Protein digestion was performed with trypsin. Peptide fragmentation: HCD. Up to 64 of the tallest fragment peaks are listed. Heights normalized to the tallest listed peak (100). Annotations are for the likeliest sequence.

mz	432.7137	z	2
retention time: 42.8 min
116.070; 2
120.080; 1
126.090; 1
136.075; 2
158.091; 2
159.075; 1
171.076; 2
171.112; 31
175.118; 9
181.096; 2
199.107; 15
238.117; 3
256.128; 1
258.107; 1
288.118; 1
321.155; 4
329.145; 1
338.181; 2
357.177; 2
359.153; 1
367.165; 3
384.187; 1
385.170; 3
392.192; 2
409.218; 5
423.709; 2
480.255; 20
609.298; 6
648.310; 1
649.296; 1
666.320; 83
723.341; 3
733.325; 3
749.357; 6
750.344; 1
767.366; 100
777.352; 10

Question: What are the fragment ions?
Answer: imm. Y 136.08 | y1-NH3 158.09 | int TG 159.08 | a2 171.11 | y1 175.12 | b2-H2O 181.10 | b2 199.11 | b3-H2O 238.12 | b3 256.13 | int GEA 258.11 | int TGE 288.12 | y2-NH3 321.16 | int GEAA 329.15 | y2 338.18 | a4 357.18 | int TGEA 359.15 | y7^2 384.19 | b4 385.17 | y3-NH3 392.19 | y3 409.22 | p-H2O^2 423.71 | y4 480.26 | y5 609.30 | y6-H2O 648.31 | y6-NH3 649.30 | y6 666.32 | y7-H2O 749.36 | y7-NH3 750.34 | y7 767.37

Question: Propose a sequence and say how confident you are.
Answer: PTGEAAYR
How sure: very strong, 99%

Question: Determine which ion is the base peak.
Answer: The peak at m/z 767.366 is assigned to y7, which represents the last 7 residues (TGEAAYR), charge 1+.

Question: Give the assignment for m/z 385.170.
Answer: That peak, m/z 385.170, is b4: the first 4 residues (PTGE), charge 1+.

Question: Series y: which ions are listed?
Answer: y1, y2, y3, y4, y5, y6 and y7.

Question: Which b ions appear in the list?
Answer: b2, b3 and b4.